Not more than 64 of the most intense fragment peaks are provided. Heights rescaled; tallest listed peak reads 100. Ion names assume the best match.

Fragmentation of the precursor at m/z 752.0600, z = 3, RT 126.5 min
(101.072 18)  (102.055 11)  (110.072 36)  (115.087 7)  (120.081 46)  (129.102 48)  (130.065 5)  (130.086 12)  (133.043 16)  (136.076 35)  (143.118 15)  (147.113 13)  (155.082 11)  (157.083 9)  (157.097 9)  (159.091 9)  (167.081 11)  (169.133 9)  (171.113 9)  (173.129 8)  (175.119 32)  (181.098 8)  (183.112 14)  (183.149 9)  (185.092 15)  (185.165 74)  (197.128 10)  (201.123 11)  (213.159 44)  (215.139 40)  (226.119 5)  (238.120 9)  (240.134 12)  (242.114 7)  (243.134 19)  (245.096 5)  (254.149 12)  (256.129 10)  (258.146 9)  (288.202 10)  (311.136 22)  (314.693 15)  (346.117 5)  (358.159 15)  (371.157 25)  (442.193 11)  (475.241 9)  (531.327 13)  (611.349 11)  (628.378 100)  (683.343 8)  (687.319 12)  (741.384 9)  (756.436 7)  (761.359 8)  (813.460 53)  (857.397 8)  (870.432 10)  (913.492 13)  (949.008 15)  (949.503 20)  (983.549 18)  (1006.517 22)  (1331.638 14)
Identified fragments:
- 175.119: y1 +R
- 288.202: y2 +L
- 531.327: y5 +GSV
- 628.378: y6 +P
- 314.693: y6²⁺
- 756.436: y7 +Q
- 813.460: y8 +G
- 983.549: y10 +GL
- 913.492: y17²⁺
- 949.008: y18²⁺ +A
- 1006.517: y19²⁺ +D
- 243.134: b2 +LE
- 358.159: b3 +D
- 741.384: b7
- 870.432: b8 +E
- 611.349: y6-NH3
- 215.139: a2
- 242.114: PGS internal
- 346.117: C[+57.0215]QG internal
- 101.072: imm. Q
- 102.055: imm. E
- 133.043: imm. C(cam)
- 949.503: y18²⁺ isotope
Shortlist:
* LEDAGVRELC[+57.0215]QGLGQPGSVLR (0.99)
PTMs: carbamidomethylation on C10
Mass error: +2.0 ppm
From protein: Ribonuclease inhibitor (RNH1, P13489)
Location: 353-373
Taxon: Homo sapiens
Stretches of unproven order: L1-E2, G5-R7, L9-Q11, G12-L13, G17-V19

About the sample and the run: Sample species: Homo sapiens. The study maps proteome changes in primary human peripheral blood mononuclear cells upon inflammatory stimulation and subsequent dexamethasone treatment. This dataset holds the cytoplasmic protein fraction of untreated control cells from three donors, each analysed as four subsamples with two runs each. Sample conditions: material: peripheral blood mononuclear cells; treatment: untreated control; extract: cytoplasmic proteins; method: LC-MS/MS, Q Exactive. Enzyme used for proteolysis: trypsin. Fragmentation type: HCD.